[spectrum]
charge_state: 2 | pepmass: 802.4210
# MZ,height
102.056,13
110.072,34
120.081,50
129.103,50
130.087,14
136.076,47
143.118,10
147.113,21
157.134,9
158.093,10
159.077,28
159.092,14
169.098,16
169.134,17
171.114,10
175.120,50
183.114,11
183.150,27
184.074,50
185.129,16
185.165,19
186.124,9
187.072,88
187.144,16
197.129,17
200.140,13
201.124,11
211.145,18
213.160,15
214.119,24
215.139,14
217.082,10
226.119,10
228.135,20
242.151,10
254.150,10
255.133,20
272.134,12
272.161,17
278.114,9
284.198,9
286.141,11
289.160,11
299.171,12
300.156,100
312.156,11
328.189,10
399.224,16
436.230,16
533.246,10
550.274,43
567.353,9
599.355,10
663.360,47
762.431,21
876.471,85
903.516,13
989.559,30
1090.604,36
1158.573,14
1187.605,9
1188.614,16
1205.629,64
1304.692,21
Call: DALVDTINVLNFNR
ID confidence: 0.99
Formula: C70H114N20O23
Precursor mass error: -5.7 ppm
Explained intensity: 65%
Backbone bonds with an ion: 12 of 13
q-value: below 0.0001
Protein match: Cap binding protein (NCU04187, Q1K7E2)
Location: 338-351
Residues the ladder does not order: D1-A2
Matched peaks:
* 300.16 = b3
* 187.07 = b2
* 876.47 = y7
* 1205.63 = y10
* 175.12 = y1
* 120.08 = imm F
* 663.36 = y5
* 550.27 = y4
* 1090.60 = y9
* 989.56 = y8
* 159.08 = a2
* 214.12 = int. NV
* 762.43 = y6
* 1304.69 = y11
* 228.14 = int. IN
* 185.17 = int. LV-CO
* 197.13 = int. TI-H2O
* 272.16 = a3
* 436.23 = y3
* 185.13 = int. AL
* 399.22 = b4
* 187.14 = int. TI-CO
* 1188.61 = y10-NH3
* 213.16 = int. LV
* 215.14 = int. TI
* 200.14 = int. IN-CO
* 272.13 = y2-NH3
* 289.16 = y2
* 217.08 = int. DT
* 328.19 = int. LVD
* 158.09 = y1-NH3
* 533.25 = y4-NH3
* 157.13 = int. AL-CO
* 284.20 = int. ALV
* 186.12 = int. NV-CO

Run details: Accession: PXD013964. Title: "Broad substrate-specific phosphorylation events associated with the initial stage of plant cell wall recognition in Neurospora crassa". This sample is of Neurospora crassa origin. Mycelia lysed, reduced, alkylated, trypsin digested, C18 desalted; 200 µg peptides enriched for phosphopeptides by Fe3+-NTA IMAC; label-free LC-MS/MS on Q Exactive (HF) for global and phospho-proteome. Recorded for this sample: strain: FGSC 2489; genotype: wild type; medium: Vogel's salts, pre-grown on 2% sucrose; treatment: D-xylose; dose: 2 mM; time: 2 minute. Digest: trypsin.